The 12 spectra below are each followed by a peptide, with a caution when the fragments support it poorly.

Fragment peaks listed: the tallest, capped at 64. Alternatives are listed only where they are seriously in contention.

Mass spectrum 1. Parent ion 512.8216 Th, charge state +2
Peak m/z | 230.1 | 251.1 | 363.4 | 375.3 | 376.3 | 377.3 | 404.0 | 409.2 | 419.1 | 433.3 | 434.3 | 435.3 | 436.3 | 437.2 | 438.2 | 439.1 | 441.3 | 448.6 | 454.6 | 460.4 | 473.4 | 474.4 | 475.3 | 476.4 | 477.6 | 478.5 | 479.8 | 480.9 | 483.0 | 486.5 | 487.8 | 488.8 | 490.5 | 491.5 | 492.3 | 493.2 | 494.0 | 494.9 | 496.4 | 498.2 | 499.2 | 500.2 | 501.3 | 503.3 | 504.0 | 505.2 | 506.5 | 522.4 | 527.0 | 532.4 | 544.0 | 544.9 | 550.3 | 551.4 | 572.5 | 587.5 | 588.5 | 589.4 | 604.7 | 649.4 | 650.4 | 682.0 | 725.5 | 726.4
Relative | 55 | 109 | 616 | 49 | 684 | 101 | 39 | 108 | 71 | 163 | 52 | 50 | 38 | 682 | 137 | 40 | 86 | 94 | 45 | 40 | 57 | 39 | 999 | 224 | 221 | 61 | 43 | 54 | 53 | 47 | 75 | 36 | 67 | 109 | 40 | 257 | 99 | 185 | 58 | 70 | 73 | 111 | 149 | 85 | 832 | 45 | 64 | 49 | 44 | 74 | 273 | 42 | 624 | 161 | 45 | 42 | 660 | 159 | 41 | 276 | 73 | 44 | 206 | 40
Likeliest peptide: [+42.0106]-SGLHLVK[+229.1629]
Assignment confidence: high, 95%
Modified residues: acetylation on the N-terminus and a TMT 6/10/11-plex tag on K7; Elemental formula: C44[13C]4H82N11[15N]O12; Mass error: +0.7 ppm
Marked peaks: 475.3 is y2, 504.0 is parent-H2O++, 376.3 is y1, 437.2 is b4, 588.5 is y3, 550.3 is b5, 363.4 is y4++, 649.4 is b6, 476.4 is y2 isotope, 725.5 is y4, 551.4 is b5 isotope, 589.4 is y3 isotope, 438.2 is b4 isotope, 409.2 is a4, 377.3 is y1 isotope, 448.6 is y6++, 650.4 is b6 isotope, 726.4 is y4 isotope

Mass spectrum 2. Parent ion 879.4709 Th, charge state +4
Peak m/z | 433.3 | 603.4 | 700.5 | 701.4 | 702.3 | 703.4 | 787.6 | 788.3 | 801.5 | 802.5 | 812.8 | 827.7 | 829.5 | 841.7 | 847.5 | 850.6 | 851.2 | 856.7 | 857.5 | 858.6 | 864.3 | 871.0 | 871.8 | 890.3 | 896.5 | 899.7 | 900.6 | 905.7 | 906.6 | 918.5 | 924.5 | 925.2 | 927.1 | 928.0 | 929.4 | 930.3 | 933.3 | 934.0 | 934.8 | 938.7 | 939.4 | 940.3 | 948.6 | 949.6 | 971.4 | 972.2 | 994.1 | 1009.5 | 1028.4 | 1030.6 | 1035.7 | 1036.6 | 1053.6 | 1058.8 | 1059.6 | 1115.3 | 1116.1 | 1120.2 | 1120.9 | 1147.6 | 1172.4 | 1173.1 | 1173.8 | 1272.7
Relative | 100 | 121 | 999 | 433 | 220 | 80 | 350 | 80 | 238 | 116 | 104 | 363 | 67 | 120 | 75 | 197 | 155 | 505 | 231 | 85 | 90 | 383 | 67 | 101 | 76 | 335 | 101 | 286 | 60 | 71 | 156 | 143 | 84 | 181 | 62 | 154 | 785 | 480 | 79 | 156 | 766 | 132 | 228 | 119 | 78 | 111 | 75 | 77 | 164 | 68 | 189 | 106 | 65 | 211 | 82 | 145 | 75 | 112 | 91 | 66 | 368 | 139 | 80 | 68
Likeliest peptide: [+229.1629]-EMPDTGGLWK[+229.1629]PASSAEINHSFTPGLGK[+229.1629]
Assignment confidence: very high, 99%
Modified residues: a TMT 6/10/11-plex tag on the N-terminus, a TMT 6/10/11-plex tag on K10 and a TMT 6/10/11-plex tag on K27; Elemental formula: C149[13C]12H251N36[15N]3O46S; Mass error: +0.3 ppm; Taxon: Homo sapiens
Marked peaks: 700.5 is y5, 939.4 is b22+++, 856.7 is b20+++, 701.4 is y5 isotope, 1172.4 is b18++, 827.7 is b19+++, 787.6 is b10++, 801.5 is y6, 948.6 is y7, 1058.8 is b16++, 1035.7 is y8, 1028.4 is b25+++, 938.7 is y23+++, 1115.3 is b17++, 603.4 is y4, 949.6 is y7 isotope, 802.5 is y6 isotope, 1036.6 is y8 isotope, 433.3 is y2, 1009.5 is y25+++, 994.1 is b15++, 1030.6 is b8, 829.5 is y19+++

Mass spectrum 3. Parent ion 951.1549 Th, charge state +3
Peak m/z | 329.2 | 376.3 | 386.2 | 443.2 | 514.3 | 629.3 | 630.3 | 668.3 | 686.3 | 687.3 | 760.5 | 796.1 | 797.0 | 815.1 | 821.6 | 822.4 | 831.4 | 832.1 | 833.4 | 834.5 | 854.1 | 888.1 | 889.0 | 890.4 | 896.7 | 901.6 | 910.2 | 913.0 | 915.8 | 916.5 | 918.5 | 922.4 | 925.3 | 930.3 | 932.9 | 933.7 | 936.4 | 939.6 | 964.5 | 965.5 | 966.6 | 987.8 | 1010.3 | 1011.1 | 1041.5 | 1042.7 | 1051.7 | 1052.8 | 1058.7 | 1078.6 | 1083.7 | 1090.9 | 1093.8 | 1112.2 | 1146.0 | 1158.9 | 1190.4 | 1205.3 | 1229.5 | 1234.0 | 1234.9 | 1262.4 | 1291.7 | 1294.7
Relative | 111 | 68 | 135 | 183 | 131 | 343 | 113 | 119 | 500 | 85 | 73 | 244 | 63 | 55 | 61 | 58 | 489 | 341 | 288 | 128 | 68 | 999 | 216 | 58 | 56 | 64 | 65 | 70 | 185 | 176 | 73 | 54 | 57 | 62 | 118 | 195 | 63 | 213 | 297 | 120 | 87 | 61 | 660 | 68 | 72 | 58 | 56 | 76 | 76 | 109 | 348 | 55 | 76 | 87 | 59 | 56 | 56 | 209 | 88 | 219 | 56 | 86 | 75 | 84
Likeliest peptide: [+229.1629]-LIESTSTMDGAIAAALLMFGDAGGGPR
Assignment confidence: high, 90%
Modified residues: a TMT 6/10/11-plex tag on the N-terminus; Elemental formula: C120[13C]4H204N31[15N]O40S2; Mass error: -1.0 ppm; Taxon: Homo sapiens
Marked peaks: 888.1 is b16++, 1010.3 is b18++, 686.3 is y8, 831.4 is b15++, 1083.7 is b19++, 629.3 is y7, 964.5 is y10, 833.4 is y9, 796.1 is b14++, 1234.0 is b23++, 1205.3 is b22++, 443.2 is y5, 386.2 is y4, 514.3 is y6, 834.5 is y9 isotope, 965.5 is y10 isotope, 668.3 is y8-H2O or b11++, 630.3 is y7 isotope, 329.2 is y3, 1112.2 is b20++, 1262.4 is b24++, 687.3 is y8 isotope, 760.5 is b13++

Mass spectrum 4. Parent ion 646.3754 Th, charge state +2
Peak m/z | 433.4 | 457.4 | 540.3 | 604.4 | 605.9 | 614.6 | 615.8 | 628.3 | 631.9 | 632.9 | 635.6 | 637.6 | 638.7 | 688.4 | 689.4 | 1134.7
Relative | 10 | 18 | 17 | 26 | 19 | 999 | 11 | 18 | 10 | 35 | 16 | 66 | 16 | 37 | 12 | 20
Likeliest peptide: [+229.1629]-NLM[+15.9949]PSAGK[+229.1629]
Assignment confidence: high, 90%
Modified residues: a TMT 6/10/11-plex tag on the N-terminus, oxidation on M3 and a TMT 6/10/11-plex tag on K8; Elemental formula: C50[13C]8H100N12[15N]2O16S; Mass error: -0.7 ppm; Taxon: Homo sapiens
Marked peaks: 637.6 is parent-H2O++, 688.4 is y5, 604.4 is b3, 689.4 is y5 isotope, 433.4 is y2

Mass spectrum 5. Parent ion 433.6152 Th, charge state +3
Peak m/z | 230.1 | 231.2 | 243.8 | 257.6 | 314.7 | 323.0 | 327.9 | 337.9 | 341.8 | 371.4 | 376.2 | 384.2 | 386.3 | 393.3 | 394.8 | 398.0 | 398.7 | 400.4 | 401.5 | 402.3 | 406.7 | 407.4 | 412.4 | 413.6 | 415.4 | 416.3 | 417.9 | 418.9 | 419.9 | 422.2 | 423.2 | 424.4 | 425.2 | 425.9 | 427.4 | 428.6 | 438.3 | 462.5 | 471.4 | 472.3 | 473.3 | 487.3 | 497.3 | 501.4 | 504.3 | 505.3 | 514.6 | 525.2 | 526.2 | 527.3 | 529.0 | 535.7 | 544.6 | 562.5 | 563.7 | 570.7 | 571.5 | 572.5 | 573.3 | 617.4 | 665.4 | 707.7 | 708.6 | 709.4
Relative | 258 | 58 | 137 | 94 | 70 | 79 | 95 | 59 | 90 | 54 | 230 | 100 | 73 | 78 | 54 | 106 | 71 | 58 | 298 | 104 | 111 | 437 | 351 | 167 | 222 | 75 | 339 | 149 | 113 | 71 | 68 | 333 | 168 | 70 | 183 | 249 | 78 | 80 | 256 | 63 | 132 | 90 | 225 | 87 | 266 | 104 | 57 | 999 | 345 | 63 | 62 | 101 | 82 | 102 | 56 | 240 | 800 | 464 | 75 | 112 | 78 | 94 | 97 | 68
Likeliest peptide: [+229.1629]-RQPAIQK[+229.1629]
Assignment confidence: high, 90%
Modified residues: a TMT 6/10/11-plex tag on the N-terminus and a TMT 6/10/11-plex tag on K7; Elemental formula: C52[13C]8H105N15[15N]2O14; Mass error: +0.1 ppm; Taxon: Homo sapiens
Marked peaks: 504.3 is y2, 376.2 is y1, 497.3 is b2-NH3, 617.4 is y3, 505.3 is y2 isotope, 257.6 is b2++, 487.3 is y2-NH3, 341.8 is b4++, 462.5 is b6++, 393.3 is y5++, 386.3 is b1

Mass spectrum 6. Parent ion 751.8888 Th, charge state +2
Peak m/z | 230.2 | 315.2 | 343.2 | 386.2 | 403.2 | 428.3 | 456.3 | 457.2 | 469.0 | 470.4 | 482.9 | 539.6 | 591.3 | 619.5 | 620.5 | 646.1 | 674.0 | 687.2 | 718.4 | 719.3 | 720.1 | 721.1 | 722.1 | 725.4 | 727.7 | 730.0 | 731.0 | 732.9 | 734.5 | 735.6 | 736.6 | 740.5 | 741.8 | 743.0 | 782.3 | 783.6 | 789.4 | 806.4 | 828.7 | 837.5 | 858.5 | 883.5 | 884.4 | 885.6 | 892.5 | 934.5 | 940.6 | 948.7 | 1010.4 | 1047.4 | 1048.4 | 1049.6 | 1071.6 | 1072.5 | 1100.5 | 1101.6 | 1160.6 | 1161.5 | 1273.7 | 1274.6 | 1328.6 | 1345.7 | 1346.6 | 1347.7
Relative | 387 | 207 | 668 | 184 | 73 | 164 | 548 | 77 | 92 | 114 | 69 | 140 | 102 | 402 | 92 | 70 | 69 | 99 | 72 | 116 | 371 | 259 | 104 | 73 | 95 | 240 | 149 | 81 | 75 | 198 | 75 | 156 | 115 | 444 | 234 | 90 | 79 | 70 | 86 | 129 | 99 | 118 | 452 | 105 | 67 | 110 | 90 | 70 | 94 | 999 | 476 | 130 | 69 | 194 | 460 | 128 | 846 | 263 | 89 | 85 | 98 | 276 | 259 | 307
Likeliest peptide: [+229.1629]-LIYYTGC[+57.0215]PMR
Assignment confidence: very high, 99%
Modified residues: a TMT 6/10/11-plex tag on the N-terminus and carbamidomethylation on C7; Elemental formula: C65[13C]4H108N15[15N]O17S2; Mass error: +0.4 ppm; Taxon: Homo sapiens
Marked peaks: 1047.4 is y8, 1160.6 is y9, 343.2 is b1, 456.3 is b2, 1048.4 is y8 isotope, 1100.5 is b7, 884.4 is y7, 743.0 is parent-H2O++, 619.5 is b3, 1161.5 is y9 isotope, 782.3 is b4, 315.2 is a1, 1072.5 is a7, 386.2 is y3-NH3, 428.3 is a2, 1101.6 is b7 isotope, 883.5 is b5, 885.6 is y7 isotope, 591.3 is a3, 1328.6 is b9, 620.5 is b3 isotope, 940.6 is b6, 457.2 is b2 isotope, 403.2 is y3

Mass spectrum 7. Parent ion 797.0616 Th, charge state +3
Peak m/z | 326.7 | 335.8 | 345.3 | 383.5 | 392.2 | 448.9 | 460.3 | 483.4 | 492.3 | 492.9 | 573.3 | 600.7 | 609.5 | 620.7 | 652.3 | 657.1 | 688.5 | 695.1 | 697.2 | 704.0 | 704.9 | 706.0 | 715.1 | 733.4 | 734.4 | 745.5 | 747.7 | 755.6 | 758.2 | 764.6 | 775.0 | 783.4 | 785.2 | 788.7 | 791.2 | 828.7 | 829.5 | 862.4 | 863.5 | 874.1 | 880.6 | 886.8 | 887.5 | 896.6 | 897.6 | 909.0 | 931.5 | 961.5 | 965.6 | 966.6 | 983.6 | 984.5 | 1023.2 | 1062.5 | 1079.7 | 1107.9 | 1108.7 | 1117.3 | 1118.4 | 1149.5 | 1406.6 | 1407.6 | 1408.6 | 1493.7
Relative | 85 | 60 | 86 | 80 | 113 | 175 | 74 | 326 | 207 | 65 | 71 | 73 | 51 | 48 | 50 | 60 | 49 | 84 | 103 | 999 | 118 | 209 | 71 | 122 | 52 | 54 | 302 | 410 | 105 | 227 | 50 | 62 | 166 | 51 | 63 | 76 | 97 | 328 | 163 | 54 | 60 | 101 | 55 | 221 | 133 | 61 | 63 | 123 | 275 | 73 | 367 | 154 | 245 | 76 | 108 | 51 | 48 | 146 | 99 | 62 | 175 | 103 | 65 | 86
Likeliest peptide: [+229.1629]-SHESLLSPC[+57.0215]STVEC[+57.0215]LDLGR
Assignment confidence: very high, 99%
Modified residues: a TMT 6/10/11-plex tag on the N-terminus, carbamidomethylation on C9 and carbamidomethylation on C14; Elemental formula: C96[13C]4H166N27[15N]O35S2; Mass error: +0.6 ppm; Taxon: Homo sapiens
Marked peaks: 704.0 is y12++, 755.6 is b12-H2O++, 983.6 is b7, 862.4 is y7, 483.4 is b7-H2O++, 747.7 is y13++, 965.6 is b15++ or b7-H2O, 1023.2 is b16++, 764.6 is b12++, 896.6 is b6, 706.0 is b11-H2O++, 492.3 is b7++, 1406.6 is y12, 448.9 is b6++, 863.5 is y7 isotope, 984.5 is b7 isotope, 897.6 is b6 isotope, 961.5 is y8, 733.4 is y6, 392.2 is b5++, 1079.7 is b17++, 1407.6 is y12 isotope, 345.3 is y3, 1493.7 is y13, 695.1 is y12-H2O++, 1062.5 is y9, 460.3 is y4, 573.3 is y5, 715.1 is b11++, 791.2 is parent-H2O+++, 1149.5 is y10, 783.4 is b5, 909.0 is b14++, 335.8 is b4++, 734.4 is y6 isotope, 1107.9 is b18++, 652.3 is b4-H2O, 620.7 is b9++

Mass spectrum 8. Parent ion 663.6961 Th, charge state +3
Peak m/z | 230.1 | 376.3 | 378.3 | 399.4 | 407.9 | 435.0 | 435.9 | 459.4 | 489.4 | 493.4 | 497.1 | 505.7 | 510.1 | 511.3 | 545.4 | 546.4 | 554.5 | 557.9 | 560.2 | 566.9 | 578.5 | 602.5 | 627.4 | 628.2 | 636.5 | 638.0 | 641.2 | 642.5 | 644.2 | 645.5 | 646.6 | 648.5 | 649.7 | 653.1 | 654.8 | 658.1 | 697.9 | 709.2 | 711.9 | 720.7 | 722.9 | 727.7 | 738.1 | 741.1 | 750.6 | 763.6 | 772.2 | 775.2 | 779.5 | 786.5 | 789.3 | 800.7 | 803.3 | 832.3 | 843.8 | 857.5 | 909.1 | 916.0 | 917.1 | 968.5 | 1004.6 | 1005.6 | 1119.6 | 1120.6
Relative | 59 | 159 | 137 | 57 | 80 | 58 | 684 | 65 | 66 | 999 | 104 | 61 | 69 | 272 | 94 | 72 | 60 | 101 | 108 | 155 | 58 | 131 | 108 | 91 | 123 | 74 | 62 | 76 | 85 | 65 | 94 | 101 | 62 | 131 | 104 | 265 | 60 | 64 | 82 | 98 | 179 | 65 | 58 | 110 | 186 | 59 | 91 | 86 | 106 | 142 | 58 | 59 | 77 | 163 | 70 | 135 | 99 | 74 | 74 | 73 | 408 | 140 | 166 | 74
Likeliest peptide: [+229.1629]-RQLQDDFAQLLQER
Assignment confidence: very high, 99%
Modified residues: a TMT 6/10/11-plex tag on the N-terminus; Elemental formula: C83[13C]4H142N25[15N]O27; Mass error: +1.1 ppm; Taxon: Homo sapiens
Marked peaks: 493.4 is b6++, 435.9 is b5++, 1004.6 is y8, 722.9 is b10++, 1119.6 is y9, 566.9 is b7++, 786.5 is y6, 1005.6 is y8 isotope, 378.3 is b4++, 857.5 is y7, 602.5 is b8++, 560.2 is y9++, 627.4 is b3, 779.5 is b11++, 557.9 is b7-H2O++, 545.4 is y4, 1120.6 is y9 isotope, 968.5 is b6-NH3

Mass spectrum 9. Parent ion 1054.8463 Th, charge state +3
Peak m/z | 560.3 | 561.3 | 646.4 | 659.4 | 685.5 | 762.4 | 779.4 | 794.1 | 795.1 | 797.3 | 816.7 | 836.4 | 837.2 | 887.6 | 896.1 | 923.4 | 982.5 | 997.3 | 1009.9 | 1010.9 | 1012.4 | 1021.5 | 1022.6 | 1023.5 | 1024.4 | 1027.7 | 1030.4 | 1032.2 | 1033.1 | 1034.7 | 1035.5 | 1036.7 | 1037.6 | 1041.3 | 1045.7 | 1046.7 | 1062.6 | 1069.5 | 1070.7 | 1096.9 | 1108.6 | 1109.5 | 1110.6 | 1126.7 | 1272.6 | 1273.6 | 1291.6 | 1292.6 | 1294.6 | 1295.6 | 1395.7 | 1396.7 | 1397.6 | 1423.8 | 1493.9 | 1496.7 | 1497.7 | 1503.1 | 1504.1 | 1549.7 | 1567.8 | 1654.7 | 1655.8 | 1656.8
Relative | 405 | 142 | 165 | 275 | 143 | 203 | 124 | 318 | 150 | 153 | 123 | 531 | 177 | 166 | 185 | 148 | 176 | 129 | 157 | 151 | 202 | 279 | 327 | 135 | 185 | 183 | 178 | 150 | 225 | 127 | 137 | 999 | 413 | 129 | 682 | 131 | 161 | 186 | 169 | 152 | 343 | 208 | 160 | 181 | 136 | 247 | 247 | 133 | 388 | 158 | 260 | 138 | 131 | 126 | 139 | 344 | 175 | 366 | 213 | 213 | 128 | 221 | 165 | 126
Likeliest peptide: [+229.1629]-GPNYTSGYGTNSELSNPSETESERK[+229.1629]
Assignment confidence: low, 60%
Marked peaks: 836.4 is b14++, 1108.6 is b9-H2O, 1291.6 is y9, 1109.5 is b9-H2O isotope, 762.4 is b5, 1069.5 is b8, 1126.7 is b9, 646.4 is y9++ or y15+++, 1292.6 is y9 isotope, 779.4 is b13++

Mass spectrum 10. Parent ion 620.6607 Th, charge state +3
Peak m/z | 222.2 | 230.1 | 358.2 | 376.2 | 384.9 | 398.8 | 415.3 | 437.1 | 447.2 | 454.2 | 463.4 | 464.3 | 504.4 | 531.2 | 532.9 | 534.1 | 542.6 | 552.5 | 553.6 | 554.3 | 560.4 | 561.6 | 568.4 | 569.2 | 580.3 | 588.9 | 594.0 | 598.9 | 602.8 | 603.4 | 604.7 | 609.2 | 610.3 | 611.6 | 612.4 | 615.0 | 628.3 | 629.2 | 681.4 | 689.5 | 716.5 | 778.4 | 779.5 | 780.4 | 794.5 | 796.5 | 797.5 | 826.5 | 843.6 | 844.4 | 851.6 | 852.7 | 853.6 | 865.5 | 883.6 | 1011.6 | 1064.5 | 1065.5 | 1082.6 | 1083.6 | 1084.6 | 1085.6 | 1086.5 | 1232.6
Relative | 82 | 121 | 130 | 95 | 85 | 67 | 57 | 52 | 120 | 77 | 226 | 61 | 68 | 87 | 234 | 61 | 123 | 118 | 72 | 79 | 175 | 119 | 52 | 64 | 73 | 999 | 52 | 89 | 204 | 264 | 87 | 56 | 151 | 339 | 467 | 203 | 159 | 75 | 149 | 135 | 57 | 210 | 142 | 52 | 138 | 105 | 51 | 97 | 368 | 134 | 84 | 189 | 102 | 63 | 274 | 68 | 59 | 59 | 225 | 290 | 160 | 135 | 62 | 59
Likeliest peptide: [+229.1629]-GRQPGAPGGPQPPGSDR
Assignment confidence: very high, 99%
Modified residues: a TMT 6/10/11-plex tag on the N-terminus; Elemental formula: C75[13C]4H127N26[15N]O25; Mass error: +0.1 ppm; Taxon: Homo sapiens
Marked peaks: 843.6 is b16++, 532.9 is y11++, 778.4 is b6-H2O or y16-H2O++, 615.0 is parent-H2O+++, 628.3 is y6, 610.3 is y6-H2O, 796.5 is b6, 531.2 is y5, 222.2 is b2++, 554.3 is b3-NH3, 629.2 is y6 isotope, 504.4 is b9++, 398.8 is b6++, 865.5 is a7, 1064.5 is y11, 1232.6 is b11, 415.3 is a2, 568.4 is y12++, 797.5 is b6 isotope

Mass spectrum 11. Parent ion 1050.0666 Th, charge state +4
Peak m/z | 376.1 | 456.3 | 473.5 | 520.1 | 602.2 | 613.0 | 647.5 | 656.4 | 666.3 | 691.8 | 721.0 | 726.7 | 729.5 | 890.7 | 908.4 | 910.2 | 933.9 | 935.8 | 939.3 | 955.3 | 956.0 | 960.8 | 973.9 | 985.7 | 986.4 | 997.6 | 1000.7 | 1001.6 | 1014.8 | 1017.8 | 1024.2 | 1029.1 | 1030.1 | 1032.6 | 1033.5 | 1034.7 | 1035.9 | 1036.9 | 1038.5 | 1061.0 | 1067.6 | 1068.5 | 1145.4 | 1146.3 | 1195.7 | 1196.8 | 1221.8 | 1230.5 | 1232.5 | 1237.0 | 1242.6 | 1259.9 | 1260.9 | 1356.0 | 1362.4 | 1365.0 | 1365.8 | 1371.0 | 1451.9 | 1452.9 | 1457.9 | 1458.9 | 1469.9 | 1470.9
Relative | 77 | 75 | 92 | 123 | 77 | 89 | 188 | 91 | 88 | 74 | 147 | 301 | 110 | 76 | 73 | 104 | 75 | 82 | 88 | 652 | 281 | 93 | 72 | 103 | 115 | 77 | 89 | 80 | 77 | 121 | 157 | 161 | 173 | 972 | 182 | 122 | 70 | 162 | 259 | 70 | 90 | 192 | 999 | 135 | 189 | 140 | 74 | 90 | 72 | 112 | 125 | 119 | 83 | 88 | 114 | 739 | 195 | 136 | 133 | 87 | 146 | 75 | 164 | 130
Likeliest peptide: [+229.1629]-LIQQQVVTTASAPLQTPGAPNPAQVPASSDSPSQQPK[+229.1629]
Assignment confidence: high, 90%
Modified residues: a TMT 6/10/11-plex tag on the N-terminus and a TMT 6/10/11-plex tag on K37; Elemental formula: C177[13C]8H304N48[15N]2O60; Mass error: -2.6 ppm; Taxon: Homo sapiens
Marked peaks: 1145.4 is y21++, 1365.0 is y25++, 955.3 is b16++, 1038.5 is b7, 1068.5 is y19++, 1195.7 is y22++, 1469.9 is b12, 1457.9 is y12, 1371.0 is b25++ or a11, 1451.9 is b12-H2O, 1470.9 is b12 isotope, 1259.9 is y23++, 729.5 is y4, 473.5 is y2, 1000.7 is y7, 1356.0 is y25-H2O++, 602.2 is y9++, 376.1 is y1, 1458.9 is y12 isotope, 1221.8 is b22++

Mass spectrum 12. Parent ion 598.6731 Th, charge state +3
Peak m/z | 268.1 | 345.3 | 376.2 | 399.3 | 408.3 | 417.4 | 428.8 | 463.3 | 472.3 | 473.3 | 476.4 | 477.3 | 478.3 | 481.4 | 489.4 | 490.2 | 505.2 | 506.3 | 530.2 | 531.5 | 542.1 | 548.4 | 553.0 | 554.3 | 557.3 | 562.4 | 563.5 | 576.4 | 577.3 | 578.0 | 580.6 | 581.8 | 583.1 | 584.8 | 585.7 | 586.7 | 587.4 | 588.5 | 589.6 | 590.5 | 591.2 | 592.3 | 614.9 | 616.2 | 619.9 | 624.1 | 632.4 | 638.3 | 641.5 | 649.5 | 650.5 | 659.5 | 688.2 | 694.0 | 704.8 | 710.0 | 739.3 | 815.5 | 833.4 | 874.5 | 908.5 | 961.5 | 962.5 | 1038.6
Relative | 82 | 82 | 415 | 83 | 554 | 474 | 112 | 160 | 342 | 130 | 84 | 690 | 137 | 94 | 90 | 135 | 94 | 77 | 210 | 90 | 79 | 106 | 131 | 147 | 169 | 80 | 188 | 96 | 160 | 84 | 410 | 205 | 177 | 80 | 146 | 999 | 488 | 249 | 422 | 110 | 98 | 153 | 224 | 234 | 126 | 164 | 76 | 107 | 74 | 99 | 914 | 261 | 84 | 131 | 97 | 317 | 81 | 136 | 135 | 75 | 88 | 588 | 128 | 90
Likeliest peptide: [+229.1629]-LFPADTSPSTATK[+229.1629]
Assignment confidence: very high, 99%
Modified residues: a TMT 6/10/11-plex tag on the N-terminus and a TMT 6/10/11-plex tag on K13; Elemental formula: C75[13C]8H134N16[15N]2O25; Mass error: -0.1 ppm; Taxon: Homo sapiens
Marked peaks: 650.5 is b11-H2O++, 477.3 is y2, 961.5 is b7, 417.4 is y6++, 376.2 is y1, 472.3 is b7-H2O++ or b2-H2O, 710.0 is b12++, 659.5 is b11++, 614.9 is b10-H2O++, 624.1 is b10++, 478.3 is y2 isotope, 833.4 is y6, 490.2 is b2, 962.5 is b7 isotope, 548.4 is y3, 649.5 is y4, 481.4 is b7++, 632.4 is y4-NH3, 874.5 is b6, 641.5 is b4-NH3

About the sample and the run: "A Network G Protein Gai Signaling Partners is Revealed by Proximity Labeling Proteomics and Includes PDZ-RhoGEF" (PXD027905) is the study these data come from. This one is from Homo sapiens. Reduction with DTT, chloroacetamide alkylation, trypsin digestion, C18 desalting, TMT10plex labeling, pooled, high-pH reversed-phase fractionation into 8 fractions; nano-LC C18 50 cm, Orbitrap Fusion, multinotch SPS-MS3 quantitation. Proteolytic enzyme: trypsin. These are CID spectra acquired on Orbitrap Fusion. Fragment tolerance: 0.5 m/z.